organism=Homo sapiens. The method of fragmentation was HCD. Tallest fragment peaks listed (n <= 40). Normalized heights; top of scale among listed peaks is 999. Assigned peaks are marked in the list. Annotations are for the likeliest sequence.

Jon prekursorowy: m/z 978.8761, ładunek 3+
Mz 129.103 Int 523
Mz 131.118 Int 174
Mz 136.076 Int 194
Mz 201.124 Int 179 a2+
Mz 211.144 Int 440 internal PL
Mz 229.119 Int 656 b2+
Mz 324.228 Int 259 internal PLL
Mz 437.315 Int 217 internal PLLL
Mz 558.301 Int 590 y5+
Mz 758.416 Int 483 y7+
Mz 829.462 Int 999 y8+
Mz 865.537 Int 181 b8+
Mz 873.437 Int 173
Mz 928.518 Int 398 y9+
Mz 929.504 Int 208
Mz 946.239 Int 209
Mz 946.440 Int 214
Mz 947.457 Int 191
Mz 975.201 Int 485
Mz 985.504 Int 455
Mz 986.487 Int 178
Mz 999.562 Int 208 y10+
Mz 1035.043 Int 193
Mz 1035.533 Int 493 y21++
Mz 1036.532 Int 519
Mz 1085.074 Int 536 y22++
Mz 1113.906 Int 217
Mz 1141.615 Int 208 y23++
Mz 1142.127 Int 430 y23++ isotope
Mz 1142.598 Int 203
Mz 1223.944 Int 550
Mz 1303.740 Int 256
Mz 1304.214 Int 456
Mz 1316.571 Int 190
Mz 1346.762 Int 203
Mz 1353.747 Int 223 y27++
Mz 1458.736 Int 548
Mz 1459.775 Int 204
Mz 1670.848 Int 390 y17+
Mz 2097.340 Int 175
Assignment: VETPLLLVVN[Deamidated]GKPQGSSSQAVATVASRPQ (prob. 55%); alternatively VETPLLLVVNGKPQGSSSQAVATVASRPQ selected as M+1 (prob. 35%)
A deamidated peptide is hard to tell from a heavier isotope of the unmodified one.
Neutral mass: 2933.606 Da